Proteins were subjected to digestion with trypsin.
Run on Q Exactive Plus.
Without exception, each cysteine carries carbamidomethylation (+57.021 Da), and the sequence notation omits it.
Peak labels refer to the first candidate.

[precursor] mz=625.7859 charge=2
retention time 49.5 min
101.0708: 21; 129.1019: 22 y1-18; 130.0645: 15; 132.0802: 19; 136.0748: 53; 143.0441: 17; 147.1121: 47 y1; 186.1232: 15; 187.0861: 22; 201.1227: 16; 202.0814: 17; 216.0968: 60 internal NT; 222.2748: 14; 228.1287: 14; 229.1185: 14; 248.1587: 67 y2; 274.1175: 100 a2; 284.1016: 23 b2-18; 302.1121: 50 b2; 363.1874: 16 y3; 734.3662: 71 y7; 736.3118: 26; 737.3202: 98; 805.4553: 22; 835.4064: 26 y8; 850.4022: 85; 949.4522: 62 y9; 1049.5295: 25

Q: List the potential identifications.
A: {"DWNTGTNVDTK": "very high"}

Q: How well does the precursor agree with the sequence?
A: Expected m/z 625.7860; deviation -0.2 ppm.

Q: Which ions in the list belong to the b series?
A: b2.